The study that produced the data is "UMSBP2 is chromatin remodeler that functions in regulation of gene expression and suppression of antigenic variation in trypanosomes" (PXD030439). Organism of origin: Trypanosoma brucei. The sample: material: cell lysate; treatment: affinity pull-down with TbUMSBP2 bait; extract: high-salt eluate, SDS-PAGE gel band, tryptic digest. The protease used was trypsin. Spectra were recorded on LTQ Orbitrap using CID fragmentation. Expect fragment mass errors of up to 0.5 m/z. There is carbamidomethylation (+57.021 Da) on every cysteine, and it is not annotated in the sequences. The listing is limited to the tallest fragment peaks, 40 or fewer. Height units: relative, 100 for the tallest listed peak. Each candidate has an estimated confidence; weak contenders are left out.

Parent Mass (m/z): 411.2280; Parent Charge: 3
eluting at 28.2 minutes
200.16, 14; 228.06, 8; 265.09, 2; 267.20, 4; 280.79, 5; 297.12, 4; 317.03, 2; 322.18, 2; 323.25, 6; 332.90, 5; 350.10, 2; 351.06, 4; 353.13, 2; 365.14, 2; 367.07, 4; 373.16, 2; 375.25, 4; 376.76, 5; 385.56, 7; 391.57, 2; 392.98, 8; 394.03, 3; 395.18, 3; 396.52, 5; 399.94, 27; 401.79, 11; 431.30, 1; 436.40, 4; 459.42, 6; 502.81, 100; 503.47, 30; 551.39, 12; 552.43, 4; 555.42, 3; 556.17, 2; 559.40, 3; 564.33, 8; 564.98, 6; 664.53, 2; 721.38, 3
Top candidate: NLSDLEGKLSR [0.99]
Mods: none
Precursor error: +4.3 ppm
Explained intensity: 57%
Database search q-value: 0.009
Protein: Uncharacterized protein (Tb08.29O4.300, Q57VN5)
Location: 270-280
Organism: Trypanosoma brucei
Order taken from the database: L5-E6, L9-R11
What each peak is: [(200.16, "a2"), (228.06, "b2"), (280.79, "y5 2+"), (297.12, "b3-H2O"), (375.25, "y3"), (401.79, "y7 2+"), (459.42, "y8 2+"), (502.81, "y9 2+"), (503.47, "y4"), (559.40, "y10 2+")]